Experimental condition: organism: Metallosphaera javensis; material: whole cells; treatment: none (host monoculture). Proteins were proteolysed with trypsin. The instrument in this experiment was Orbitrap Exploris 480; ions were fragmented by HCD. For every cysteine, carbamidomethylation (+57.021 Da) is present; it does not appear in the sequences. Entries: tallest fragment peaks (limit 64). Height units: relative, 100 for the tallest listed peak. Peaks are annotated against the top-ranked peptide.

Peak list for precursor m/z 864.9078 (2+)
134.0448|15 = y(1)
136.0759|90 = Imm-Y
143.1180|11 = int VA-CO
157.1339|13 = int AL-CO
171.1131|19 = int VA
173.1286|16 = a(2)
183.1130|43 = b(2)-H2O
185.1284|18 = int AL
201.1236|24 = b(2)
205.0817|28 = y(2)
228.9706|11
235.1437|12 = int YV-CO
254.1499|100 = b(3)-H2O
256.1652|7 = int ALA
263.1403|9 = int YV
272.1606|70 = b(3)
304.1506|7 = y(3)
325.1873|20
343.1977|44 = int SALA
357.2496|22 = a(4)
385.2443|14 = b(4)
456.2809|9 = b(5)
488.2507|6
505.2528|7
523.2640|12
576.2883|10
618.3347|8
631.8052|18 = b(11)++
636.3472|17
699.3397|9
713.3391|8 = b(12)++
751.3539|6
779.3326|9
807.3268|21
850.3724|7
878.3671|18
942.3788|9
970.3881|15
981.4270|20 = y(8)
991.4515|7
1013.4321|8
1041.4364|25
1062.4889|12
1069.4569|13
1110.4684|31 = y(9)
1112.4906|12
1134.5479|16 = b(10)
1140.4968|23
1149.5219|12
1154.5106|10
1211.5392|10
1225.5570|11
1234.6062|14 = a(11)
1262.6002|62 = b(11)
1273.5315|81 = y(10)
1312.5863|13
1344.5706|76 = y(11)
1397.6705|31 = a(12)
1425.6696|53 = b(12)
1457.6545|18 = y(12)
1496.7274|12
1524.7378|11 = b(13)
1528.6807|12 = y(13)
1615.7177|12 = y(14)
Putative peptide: ISALAYEDRDQYVAD 99%
Calculated mass: 1727.8002 Da | Intensity explained: 74% | Precursor neutral mass: 1727.801 Da | Peptide ends: one end was not made by the enzyme | Stretches of unproven order: D8-D10